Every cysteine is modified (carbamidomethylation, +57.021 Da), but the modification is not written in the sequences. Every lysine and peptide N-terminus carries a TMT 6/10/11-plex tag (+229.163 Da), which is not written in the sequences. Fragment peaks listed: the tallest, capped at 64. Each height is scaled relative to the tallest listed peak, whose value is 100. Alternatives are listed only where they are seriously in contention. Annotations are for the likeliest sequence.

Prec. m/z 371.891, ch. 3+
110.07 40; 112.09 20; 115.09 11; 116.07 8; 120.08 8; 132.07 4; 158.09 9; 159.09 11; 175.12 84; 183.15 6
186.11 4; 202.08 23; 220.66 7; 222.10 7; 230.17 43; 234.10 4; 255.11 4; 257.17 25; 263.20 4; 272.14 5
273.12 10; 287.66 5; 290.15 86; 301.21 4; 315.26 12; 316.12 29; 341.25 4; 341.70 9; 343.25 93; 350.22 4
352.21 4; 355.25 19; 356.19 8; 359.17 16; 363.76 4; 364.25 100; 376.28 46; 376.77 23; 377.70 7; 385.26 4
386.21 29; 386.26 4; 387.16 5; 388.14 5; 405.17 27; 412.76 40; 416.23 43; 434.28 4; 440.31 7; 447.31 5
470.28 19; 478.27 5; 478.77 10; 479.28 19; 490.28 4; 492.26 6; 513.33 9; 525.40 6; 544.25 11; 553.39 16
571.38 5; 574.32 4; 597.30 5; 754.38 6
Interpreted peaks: y1 +R 175.12, y2 +D 290.15, y3 +D 405.17, y6++ +PIR 386.21, b1 +L 343.25, b2 +P 440.31, b3 +I 553.39, b4++ +R 355.25, b5++ +D 412.76, b6++ +D 470.28, y1-NH3 158.09, y2-H2O 272.14, y2-NH3 273.12, y3-H2O 387.16, y3-NH3 388.14, y4-NH3 544.25, y6-NH3 754.38, y6-NH3++ 377.70, a1 315.26, a3 525.40, PIRDD internal 597.30, immonium R-NH3 112.09, intact tag 230.17
Proposed sequence: LPIRDDR (almost certain, 99%)
Modifications: only the fixed ones | Molecular formula: C45[13C]4H85N14[15N]O14 | Intensity explained: 51% | Bonds covered: 6 of 6 | Source protein: Dipeptidyl-peptidase (AOB46_08840, A0A0N0IWX9) | Location: 572-578 | Neutral mass: 1112.651 Da | Order not fixed by the main ion series: none

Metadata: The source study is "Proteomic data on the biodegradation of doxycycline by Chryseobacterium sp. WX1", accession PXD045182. The sample comes from Chryseobacterium sp. P567. Sample details: strain: WX1; material: cells; time: 24 h; medium: doxycycline degradation medium. Enzymatic digestion was performed using trypsin. Fragment spectra were generated by HCD and measured on Orbitrap Exploris 480.